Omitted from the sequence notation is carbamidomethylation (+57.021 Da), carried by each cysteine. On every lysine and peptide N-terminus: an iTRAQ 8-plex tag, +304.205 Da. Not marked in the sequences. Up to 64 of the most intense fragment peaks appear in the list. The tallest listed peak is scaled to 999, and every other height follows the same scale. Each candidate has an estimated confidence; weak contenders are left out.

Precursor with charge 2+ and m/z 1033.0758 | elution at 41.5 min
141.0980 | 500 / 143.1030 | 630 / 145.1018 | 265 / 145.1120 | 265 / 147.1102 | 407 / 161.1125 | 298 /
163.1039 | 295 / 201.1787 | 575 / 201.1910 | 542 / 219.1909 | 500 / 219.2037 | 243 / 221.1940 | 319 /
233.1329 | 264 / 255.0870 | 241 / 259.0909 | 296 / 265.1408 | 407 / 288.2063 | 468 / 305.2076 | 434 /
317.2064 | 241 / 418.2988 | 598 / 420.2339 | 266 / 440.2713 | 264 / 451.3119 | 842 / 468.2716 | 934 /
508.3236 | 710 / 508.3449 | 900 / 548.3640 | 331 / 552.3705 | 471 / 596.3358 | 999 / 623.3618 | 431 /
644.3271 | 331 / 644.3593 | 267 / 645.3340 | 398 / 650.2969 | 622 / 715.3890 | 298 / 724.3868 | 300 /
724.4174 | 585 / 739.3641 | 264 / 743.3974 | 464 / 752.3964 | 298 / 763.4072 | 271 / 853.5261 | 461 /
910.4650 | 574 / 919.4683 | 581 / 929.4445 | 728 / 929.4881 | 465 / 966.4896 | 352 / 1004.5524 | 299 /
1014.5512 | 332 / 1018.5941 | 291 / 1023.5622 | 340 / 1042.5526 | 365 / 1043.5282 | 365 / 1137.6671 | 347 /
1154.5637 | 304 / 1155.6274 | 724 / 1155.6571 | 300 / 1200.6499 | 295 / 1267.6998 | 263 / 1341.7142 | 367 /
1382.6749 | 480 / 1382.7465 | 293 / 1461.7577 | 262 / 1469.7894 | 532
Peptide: YQFGELLWTDGK, likely; YQFGELIWTDGK, unlikely
Neutral mass: 2064.137 Da
Peak labels (top candidate): {"b2": 596.3358, "b1": 468.2716, "y2": 508.3449, "y1": 451.3119, "b7": 1155.6274, "y4": 724.4174, "y10": 1469.7894, "b3": 743.3974, "y3": 623.3618, "b8": 1341.7142, "b6": 1042.5526, "y6": 1023.5622, "a6": 1014.5512}

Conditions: The sample originates from Arachis hypogaea. Sample details: run type: fraction series; material: shell; extract: high-pH reversed-phase peptide fraction; itraq channels: mixed treatment conditions. The enzyme used for digestion was trypsin. Instrument | TripleTOF 5600.